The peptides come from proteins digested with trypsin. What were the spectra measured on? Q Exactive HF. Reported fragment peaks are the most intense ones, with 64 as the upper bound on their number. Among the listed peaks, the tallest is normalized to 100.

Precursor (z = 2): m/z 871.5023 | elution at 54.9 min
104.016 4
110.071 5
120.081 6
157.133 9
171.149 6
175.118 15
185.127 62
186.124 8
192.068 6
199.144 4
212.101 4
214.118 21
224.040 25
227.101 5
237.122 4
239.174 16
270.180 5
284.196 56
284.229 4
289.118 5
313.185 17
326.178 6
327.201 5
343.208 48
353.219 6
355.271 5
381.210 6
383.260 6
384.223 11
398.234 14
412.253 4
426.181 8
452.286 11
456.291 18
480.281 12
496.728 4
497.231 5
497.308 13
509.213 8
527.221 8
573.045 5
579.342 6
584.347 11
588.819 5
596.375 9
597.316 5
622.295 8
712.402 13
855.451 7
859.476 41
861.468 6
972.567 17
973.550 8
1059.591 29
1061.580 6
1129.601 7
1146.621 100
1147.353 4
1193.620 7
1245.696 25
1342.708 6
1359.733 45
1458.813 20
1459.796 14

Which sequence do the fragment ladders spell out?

With a charge of 2+, the precursor at m/z 871.5023 amounts to 1740.990 Da as a neutral molecule.

y ions: C-terminus first, starting mass water plus a proton (19.018):
y1 175.118: +156.100 = R
y3 343.208: +168.090 = a gap consistent with A + P
y4 456.291: +113.083 = L/I
y5 584.347: +128.056 = Q
y6 712.402: +128.055 = Q
y7 859.476: +147.074 = F
y8 972.567: +113.091 = L/I
y9 1059.591: +87.024 = S
y10 1146.621: +87.030 = S
y11 1245.696: +99.075 = V
y12 1359.733: +114.037 = N
y13 1458.813: +99.080 = V
How far from the last y ion to MH+? 283.18 = a stretch that the mass alone does not identify

b series, N-terminal end first, starting from the mass of a proton (1.007):
b2 185.127: +184.120 = a gap consistent with A + L/I
b3 284.196: +99.069 = V
b4 383.260: +99.064 = V
b5 497.308: +114.048 = N
b6 596.375: +99.067 = V

Result: [184.120 Da]VVNVSSLFQQL[168.090 Da]R, incomplete where a mass is shown. Each L may be isoleucine.

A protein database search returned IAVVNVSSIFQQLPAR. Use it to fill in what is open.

184.120: IA, 184.121 by calculation
168.090: PA, 168.090 by calculation
Total: 1740.989 Da calculated, 1740.990 Da from the precursor.

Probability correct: 99%
Matched peaks:
* 1146.621 = y(10)
* 185.127 = b(2)
* 284.196 = b(3)
* 343.208 = y(3)
* 1359.733 = y(12)
* 859.476 = y(7)
* 1059.591 = y(9)
* 1245.696 = y(11)
* 214.118 = internal-VN
* 1458.813 = y(13)
* 456.291 = y(4)
* 972.567 = y(8)
* 313.185 = internal-VVN
* 175.118 = y(1)
* 497.308 = b(5)
* 712.402 = y(6)
* 480.281 = b(5)-NH3
* 584.347 = y(5)
* 384.223 = internal-AVVN
* 596.375 = b(6)
* 157.133 = a(2)
* 186.124 = internal-VN-CO
* 1129.601 = y(10)-NH3
* 120.081 = immonium F
* 171.149 = internal-VV-CO
* 383.260 = b(4)
* 1342.708 = y(12)-NH3
* 326.178 = y(3)-NH3
* 579.342 = b(6)-NH3
* 355.271 = a(4)
* 270.180 = internal-AVV
* 199.144 = internal-VV
* 412.253 = internal-VVNV